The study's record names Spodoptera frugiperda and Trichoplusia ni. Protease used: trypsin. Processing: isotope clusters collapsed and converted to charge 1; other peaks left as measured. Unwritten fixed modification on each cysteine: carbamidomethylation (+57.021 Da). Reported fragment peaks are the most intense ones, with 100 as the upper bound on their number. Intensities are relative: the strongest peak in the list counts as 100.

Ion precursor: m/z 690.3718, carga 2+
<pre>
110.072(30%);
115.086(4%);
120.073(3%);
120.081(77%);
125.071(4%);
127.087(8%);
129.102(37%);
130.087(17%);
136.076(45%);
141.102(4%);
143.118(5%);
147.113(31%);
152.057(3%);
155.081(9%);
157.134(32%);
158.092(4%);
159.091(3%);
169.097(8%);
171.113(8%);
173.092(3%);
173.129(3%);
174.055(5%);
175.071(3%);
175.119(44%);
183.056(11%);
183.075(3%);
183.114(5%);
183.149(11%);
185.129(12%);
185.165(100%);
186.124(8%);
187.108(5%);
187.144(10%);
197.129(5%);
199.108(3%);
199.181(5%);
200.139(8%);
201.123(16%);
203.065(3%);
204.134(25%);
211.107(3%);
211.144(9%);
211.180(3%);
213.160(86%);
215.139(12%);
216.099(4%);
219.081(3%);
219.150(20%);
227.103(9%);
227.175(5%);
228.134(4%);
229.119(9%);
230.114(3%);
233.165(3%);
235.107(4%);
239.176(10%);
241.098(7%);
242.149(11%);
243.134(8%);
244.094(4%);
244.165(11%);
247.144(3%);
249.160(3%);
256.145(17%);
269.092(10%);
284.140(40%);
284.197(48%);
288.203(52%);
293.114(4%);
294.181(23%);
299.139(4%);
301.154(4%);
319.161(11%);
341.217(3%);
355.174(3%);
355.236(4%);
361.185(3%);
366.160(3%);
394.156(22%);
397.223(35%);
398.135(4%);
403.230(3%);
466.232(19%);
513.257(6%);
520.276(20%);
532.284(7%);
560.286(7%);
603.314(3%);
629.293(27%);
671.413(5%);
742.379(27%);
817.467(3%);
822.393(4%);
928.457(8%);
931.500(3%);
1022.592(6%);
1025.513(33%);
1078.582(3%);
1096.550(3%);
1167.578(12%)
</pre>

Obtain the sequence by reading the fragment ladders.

Precursor record: m/z 690.3718 | charge 2+ | neutral mass 1378.729 Da.

Take water plus a proton (19.018) as the start and read the y series from the C-terminus:
y1 147.113: +128.095 = K
y2 204.134: +57.021 = G
y3 319.161: +115.027 = D
y4 466.232: +147.071 = F
y5 629.293: +163.061 = Y
y6 742.379: +113.086 = L/I
y7 928.457: +186.078 = W
y8 1025.513: +97.056 = P
y9 1096.550: +71.037 = A
y10 1167.578: +71.028 = A
Last y ion to MH+: 212.16 = possibly L/I + V

b ions: N-terminus first, starting mass one proton (1.007):
b2 213.160: +212.153 = possibly L/I + V
b3 284.197: +71.037 = A
b4 355.236: +71.039 = A

Result: [gap 212.153]AAPWLYFDGK, incomplete where a mass is shown. L is written for L/I.

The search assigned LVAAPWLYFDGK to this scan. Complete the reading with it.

212.153: LV, 212.152 by calculation
The whole peptide comes to 1378.729 Da, against 1378.729 measured.

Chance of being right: 0.99
Fragment annotation: {"imm F": 120.081, "y1-H2O+": 129.102, "y1-NH3+": 130.087, "imm Y": 136.076, "internal AP-CO": 141.102, "internal VA-CO": 143.118, "y1+": 147.113, "imm W": 159.091, "internal AP": 169.097, "internal VA": 171.113, "a2+": 185.165, "y2-H2O+": 186.124, "y2-NH3+": 187.108, "y2+": 204.134, "b2+": 213.160, "internal VAA": 242.149, "internal PW-CO": 256.145, "internal PW": 284.140, "b3+": 284.197, "y3-H2O+": 301.154, "y3+": 319.161, "internal APW": 355.174, "b4+": 355.236, "internal PWL": 397.223, "y4+": 466.232, "y8++": 513.257, "internal PWLY": 560.286, "y5+": 629.293, "y6+": 742.379, "y7+": 928.457, "y8+": 1025.513, "y9+": 1096.550, "y10+": 1167.578}